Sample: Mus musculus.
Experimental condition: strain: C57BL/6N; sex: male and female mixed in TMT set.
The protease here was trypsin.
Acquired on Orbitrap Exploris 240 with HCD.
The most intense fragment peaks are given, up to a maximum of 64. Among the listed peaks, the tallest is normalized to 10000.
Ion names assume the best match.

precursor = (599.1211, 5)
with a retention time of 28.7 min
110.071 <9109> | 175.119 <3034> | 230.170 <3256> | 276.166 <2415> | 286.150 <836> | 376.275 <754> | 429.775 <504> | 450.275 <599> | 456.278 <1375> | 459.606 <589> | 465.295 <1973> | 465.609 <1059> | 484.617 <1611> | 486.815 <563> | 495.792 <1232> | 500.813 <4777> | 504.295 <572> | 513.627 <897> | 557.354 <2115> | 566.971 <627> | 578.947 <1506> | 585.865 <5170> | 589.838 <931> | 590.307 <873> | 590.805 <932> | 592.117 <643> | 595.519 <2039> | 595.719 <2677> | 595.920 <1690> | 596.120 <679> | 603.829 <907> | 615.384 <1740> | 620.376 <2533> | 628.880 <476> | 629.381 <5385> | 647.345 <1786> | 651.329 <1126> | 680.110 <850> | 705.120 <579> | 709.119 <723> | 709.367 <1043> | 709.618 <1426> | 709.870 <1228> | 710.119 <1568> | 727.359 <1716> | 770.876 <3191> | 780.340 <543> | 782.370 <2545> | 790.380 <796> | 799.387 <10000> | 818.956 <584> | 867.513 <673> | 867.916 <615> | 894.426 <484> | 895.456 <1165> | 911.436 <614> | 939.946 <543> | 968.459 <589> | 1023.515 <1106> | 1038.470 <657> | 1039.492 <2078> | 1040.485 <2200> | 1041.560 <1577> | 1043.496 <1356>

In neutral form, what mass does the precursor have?
M = (m/z − 1.00728) × 5 = 2990.569 Da.

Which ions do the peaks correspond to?
y1 +R 175.119
y2 +T 276.166
y6++ 495.792
y8++ +SE 603.829
y9++ +S 647.345
y10++ +C(+57.02) 727.359
y11++ +S 770.876
y12++ +G 799.387
y13++ +H 867.916
y13+++ 578.947
y14++ +S 911.436
y15++ +G 939.946
b4++ 429.775
b5++ +A 465.295
b6++ +A 500.813
b7++ +L 557.354
b8++ +G 585.865
b9++ +S 629.381
b10+++ +H 465.609
b11+++ +G 484.617
b12+++ +S 513.627
b13+++ +C(+57.02) 566.971
y12-H2O++ 790.380
b9-H2O++ 620.376
precursor-H2O^5 595.519
precursor-NH3^5 595.719
immonium H 110.071
cleaved tag 230.170
precursor-NH3^5 13C 595.920
precursor-NH3^5 13C2 596.120

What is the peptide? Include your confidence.
- (+229.16)-AK(+229.16)EAAALGSHGSC(+57.02)SSEVEK(+229.16)ETR (prob. 0.99)

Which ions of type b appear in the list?
b4, b5, b6, b7, b8, b9, b10, b11, b12 and b13.

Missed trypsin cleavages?
Missed cleavage count: 2; located after K2 and K19.

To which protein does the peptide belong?
V-type proton ATPase subunit G 1 (Atp6v1g1, Q9CR51), residues 57 to 78.